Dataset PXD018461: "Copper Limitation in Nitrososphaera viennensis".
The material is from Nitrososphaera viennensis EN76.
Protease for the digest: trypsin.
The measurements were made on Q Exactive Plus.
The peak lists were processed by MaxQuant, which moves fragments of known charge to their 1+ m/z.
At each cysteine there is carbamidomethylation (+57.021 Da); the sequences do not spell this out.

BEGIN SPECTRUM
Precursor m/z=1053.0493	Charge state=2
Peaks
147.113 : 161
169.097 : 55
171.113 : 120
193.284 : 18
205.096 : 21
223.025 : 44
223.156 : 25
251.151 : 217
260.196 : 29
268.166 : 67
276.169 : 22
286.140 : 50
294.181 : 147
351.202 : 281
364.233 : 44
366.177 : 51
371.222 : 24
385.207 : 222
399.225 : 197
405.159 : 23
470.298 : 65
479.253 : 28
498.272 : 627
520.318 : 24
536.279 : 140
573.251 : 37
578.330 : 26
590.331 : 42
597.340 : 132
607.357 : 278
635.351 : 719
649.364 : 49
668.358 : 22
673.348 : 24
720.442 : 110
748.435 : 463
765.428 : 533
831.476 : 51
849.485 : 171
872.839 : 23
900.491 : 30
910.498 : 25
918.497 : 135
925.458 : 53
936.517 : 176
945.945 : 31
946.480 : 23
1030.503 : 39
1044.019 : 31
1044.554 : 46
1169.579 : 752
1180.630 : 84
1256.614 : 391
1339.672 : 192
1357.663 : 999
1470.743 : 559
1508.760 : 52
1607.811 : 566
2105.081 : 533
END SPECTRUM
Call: VAVDLHLTSPFCPAVFGFK
Confidence: 0.99
Molecular formula: C100H149N23O25S | Monoisotopic mass: 2104.0816 Da | Error: +1.2 ppm | Explained intensity: 90% | Backbone bonds with an ion: 13 of 18 | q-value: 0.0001 | From protein: DUF59 domain-containing protein (NVIE_002710, A0A060HMP8) | Organism: Nitrososphaera viennensis | Precursor neutral mass: 2104.084 Da | Residues the ladder does not order: V1-A2, V3-D4, L5-H6, P10-F11, P13-A14
Peaks accounted for: 147.113 (y1); 294.181 (y2); 351.202 (y3); 498.272 (y4); 597.340 (y5); 765.428 (y7); 925.458 (y8); 1169.579 (y10); 1256.614 (y11); 1357.663 (y12); 1470.743 (y13); 171.113 (b2); 385.207 (b4); 635.351 (b6); 748.435 (b7); 849.485 (b8); 936.517 (b9); 1180.630 (b11); 1508.760 (b14); 1607.811 (b15); 276.169 (y2-H2O); 831.476 (b8-H2O); 918.497 (b9-H2O); 607.357 (a6); 720.442 (a7); 2105.081 (parent); 169.097 (int. PA); 205.096 (int. FG); 223.156 (int. LH-CO); 251.151 (int. LH); 268.166 (int. PAV); 286.140 (int. AVD); 364.233 (int. LHL); 366.177 (int. DLH); 399.225 (int. AVDL); 405.159 (int. PFC); 573.251 (int. PFCPA)